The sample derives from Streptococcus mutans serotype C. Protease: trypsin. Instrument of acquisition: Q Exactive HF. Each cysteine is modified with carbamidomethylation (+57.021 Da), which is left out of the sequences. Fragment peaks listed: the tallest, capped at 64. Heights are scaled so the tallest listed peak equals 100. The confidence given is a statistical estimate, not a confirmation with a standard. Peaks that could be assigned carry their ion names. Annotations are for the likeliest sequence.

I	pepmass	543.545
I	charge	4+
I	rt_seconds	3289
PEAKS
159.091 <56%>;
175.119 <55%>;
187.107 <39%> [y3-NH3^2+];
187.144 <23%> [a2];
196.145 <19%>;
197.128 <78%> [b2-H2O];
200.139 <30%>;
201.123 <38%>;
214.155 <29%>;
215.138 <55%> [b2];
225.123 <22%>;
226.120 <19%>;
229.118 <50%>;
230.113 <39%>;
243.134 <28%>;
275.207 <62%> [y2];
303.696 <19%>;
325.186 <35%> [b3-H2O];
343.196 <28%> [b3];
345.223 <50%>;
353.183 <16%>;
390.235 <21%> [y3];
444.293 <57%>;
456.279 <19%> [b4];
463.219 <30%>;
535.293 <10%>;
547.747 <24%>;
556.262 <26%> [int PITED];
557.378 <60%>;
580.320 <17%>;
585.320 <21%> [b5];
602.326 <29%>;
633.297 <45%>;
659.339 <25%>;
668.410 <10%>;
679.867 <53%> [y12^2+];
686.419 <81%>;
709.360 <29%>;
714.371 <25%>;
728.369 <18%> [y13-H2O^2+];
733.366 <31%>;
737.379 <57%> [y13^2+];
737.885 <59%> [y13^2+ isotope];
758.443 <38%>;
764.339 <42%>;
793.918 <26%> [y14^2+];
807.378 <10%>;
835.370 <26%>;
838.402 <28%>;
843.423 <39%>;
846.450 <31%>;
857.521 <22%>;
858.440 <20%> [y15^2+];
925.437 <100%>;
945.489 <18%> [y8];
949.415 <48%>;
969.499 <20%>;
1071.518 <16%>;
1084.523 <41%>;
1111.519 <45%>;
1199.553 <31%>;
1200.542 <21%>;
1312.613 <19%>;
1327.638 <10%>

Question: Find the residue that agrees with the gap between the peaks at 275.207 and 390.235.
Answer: Observed difference: 115.028. Matching residue: aspartate (D). Residue mass: 115.027.

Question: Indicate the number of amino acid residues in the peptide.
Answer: Residues: 19.

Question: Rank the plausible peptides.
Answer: ITQIEIDGSIRPITEDDKK
Conf.: very high
Also possible: nothing close
Likely interfering peptide: YSRPEMANIWSEENKYR (4+, m/z 544.01): y1 = 175.119; y4 = 580.320; b5 = 633.297; y5 = 709.360; b6 = 764.339; b7 = 835.370; y6 = 838.402; y7 = 925.437; b8 = 949.415; y8 = 1111.519